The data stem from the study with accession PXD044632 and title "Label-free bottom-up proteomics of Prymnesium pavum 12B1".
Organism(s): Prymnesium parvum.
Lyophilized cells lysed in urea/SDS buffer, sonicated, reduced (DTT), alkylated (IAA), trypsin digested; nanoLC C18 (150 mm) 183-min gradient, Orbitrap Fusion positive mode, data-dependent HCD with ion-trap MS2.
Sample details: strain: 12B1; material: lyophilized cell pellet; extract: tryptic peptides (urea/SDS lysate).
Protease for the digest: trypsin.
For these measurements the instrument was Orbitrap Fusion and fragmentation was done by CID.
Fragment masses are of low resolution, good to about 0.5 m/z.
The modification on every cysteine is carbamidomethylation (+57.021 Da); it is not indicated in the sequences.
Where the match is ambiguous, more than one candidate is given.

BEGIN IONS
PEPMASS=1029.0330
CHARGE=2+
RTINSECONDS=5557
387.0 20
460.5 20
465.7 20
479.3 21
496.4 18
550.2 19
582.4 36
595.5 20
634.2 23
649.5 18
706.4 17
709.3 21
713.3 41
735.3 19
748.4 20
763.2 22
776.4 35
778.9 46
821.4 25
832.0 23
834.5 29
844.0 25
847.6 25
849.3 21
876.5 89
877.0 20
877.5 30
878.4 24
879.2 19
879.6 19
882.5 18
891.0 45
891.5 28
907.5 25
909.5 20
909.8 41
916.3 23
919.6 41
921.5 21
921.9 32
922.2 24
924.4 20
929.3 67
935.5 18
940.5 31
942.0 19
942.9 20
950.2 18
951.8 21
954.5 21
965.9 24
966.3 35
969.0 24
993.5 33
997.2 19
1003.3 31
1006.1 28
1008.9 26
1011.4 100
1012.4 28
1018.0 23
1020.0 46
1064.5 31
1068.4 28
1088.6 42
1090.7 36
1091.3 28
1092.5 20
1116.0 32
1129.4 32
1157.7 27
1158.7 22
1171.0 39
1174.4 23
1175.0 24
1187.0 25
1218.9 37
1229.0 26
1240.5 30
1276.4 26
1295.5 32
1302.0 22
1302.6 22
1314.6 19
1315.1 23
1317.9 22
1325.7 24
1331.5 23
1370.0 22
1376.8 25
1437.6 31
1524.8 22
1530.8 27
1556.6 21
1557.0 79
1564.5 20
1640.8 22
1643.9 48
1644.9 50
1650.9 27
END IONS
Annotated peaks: 748.4 = y_7 | 876.5 = y_8 +Q | 1090.7 = y_10 +TI | 1218.9 = y_11 +Q | 1557.0 = y_14 +PQL | 1643.9 = y_15 +S | 929.3 = y_18++ +GGV | 1020.0 = precursor-H2O++ | 1644.9 = y_15 isotope
Leading candidate: SIGGVSPQLQTIQAQAEAMK - 0.90
Modified residues: none
Monoisotopic mass: 2056.0623 Da
Precursor mass error: -5.3 ppm
Matched intensity: 16%
Source protein: Ferrochelatase (AB1Y20_009707, A0AB34K4Z1)
Position in protein: 145-164
Neutral mass: 2056.051 Da